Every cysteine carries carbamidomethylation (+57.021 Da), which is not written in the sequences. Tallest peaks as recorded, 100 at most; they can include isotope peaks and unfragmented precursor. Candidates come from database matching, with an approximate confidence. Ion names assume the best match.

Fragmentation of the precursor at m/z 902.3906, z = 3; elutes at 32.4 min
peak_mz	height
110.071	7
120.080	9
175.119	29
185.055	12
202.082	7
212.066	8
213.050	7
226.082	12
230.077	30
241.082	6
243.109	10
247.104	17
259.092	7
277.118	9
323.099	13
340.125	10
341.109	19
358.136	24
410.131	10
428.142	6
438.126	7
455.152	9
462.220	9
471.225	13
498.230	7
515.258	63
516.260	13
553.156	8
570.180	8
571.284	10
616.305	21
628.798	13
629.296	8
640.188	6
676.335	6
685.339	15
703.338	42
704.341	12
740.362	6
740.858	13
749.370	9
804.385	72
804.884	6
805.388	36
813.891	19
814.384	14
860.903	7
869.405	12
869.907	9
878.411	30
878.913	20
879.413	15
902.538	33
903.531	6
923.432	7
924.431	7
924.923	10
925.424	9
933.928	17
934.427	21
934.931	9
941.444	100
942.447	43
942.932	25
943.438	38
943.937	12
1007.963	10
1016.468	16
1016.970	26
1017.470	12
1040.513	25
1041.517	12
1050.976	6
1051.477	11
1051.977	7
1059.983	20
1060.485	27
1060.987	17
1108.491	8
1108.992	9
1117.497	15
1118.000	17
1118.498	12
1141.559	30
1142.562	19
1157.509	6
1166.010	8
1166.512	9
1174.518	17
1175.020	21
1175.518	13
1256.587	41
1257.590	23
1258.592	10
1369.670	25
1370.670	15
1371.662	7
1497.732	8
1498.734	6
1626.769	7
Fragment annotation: 175.12 is y1, 515.26 is y4, 616.31 is y5, 703.34 is y6, 804.39 is y7, 941.44 is y8, 471.23 is y8++, 1040.51 is y9, 1141.56 is y10, 571.28 is y10++, 1256.59 is y11, 628.80 is y11++, 1369.67 is y12, 685.34 is y12++, 1497.73 is y13, 749.37 is y13++, 1626.77 is y14, 813.89 is y14++, 878.41 is y15++, 942.93 is y16++, 1016.47 is y17++, 1059.98 is y18++, 1117.50 is y19++, 1174.52 is y20++, 230.08 is b2, 358.14 is b3, 498.23 is y4-NH3, 923.43 is y8-H2O, 462.22 is y8-H2O++, 676.34 is y12-H2O++, 740.36 is y13-H2O++, 740.86 is y13-NH3++, 869.41 is y15-H2O++, 933.93 is y16-H2O++, 934.43 is y16-NH3++, 1007.96 is y17-NH3++, 1050.98 is y18-H2O++, 1051.48 is y18-NH3++, 1108.49 is y19-H2O++, 1166.01 is y20-NH3++, 212.07 is b2-H2O, 213.05 is b2-NH3, 340.13 is b3-H2O, 341.11 is b3-NH3, 455.15 is b4-NH3, 570.18 is b5-NH3, 202.08 is a2, 241.08 is EE-H2O internal, 243.11 is NQ internal, 259.09 is EE internal, 277.12 is FE internal, 110.07 is Imm-H, 120.08 is Imm-F, 516.26 is y4 M+1, 629.30 is y11++ M+1, 704.34 is y6 M+1, 805.39 is y7 M+1, 869.91 is y15-H2O++ M+1, 878.91 is y15++ M+1, 879.41 is y15++ M+2, 924.43 is y8-H2O M+1, 934.93 is y16-NH3++ M+1, 942.45 is y8 M+1, 943.44 is y16++ M+1, 943.94 is y16++ M+2, 1016.97 is y17++ M+1, 1017.47 is y17++ M+2, 1041.52 is y9 M+1, 1051.98 is y18-NH3++ M+1, 1060.49 is y18++ M+1, 1060.99 is y18++ M+2, 1108.99 is y19-H2O++ M+1, 1118.00 is y19++ M+1, 1118.50 is y19++ M+2, 1142.56 is y10 M+1, 1166.51 is y20-NH3++ M+1, 1175.02 is y20++ M+1, 1175.52 is y20++ M+2, 1257.59 is y11 M+1, 1258.59 is y11 M+2, 1370.67 is y12 M+1, 1371.66 is y12 M+2, 1498.73 is y13 M+1
Top hit: DNQNDSFEEEQLDTVHTSTPQDR (99%)
Mods: none
Formula: C109H165N33O48
Calculated mass: 2704.1485 Da
Explained intensity: 89%
Bond coverage: 19 of 22
Order taken from the database: D1-N2, P20-D22

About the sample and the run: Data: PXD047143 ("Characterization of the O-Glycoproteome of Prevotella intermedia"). The sample was obtained from Prevotella intermedia ATCC 25611 = DSM 20706. Recorded for this sample: strain: ATCC 25611. Proteins were digested with trypsin. The instrument used was Orbitrap Fusion Lumos.